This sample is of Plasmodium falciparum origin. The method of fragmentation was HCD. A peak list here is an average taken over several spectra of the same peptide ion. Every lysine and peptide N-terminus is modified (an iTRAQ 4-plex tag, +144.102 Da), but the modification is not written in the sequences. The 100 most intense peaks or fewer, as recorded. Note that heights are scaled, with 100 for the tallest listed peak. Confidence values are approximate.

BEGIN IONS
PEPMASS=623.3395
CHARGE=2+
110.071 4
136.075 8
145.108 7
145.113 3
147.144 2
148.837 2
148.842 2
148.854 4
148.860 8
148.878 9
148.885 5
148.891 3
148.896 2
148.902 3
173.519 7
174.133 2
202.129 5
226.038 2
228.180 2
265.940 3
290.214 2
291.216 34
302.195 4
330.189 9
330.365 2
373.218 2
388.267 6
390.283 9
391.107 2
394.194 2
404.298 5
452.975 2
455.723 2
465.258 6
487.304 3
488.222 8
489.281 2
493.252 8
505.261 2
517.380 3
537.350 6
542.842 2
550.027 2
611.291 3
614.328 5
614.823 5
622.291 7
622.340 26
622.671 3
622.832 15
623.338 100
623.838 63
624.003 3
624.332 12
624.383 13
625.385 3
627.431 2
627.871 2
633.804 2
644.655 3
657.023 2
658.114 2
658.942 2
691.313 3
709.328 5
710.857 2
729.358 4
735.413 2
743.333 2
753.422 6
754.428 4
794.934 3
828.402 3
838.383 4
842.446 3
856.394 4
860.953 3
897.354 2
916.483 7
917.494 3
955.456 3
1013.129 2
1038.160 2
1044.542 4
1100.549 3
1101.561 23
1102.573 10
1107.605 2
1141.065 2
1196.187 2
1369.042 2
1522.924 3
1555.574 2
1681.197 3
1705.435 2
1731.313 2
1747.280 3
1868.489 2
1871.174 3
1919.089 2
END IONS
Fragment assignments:
m/z 291.216: y(1) +K
m/z 390.283: y(2) +V
m/z 537.350: y(3) +F
m/z 753.422: y(5) +ES
m/z 916.483: y(6) +Y
m/z 1044.542: y(7) +Q
m/z 202.129: b(1) +G
m/z 330.189: b(2) +Q
m/z 493.252: b(3) +Y
m/z 709.328: b(5) +ES
m/z 856.394: b(6) +F
m/z 955.456: b(7) +V
m/z 735.413: y(5)-H2O
m/z 691.313: b(5)-H2O
m/z 838.383: b(6)-H2O
m/z 174.133: a(1)
m/z 302.195: a(2)
m/z 465.258: a(3)
m/z 828.402: a(6)
m/z 614.328: parent-H2O^2
m/z 623.338: parent^2
m/z 136.075: imm(Y)
m/z 145.108: whole tag
m/z 614.823: parent-H2O^2 13C
m/z 623.838: parent^2 13C
m/z 624.332: parent^2 13C2
m/z 754.428: y(5) 13C
m/z 917.494: y(6) 13C
Peptide call: GQYESFVK, probability 99%
PTMs: only the fixed ones
Intensity explained: 53%
Bond coverage: 6 of 7
Stretches of unproven order: E4-S5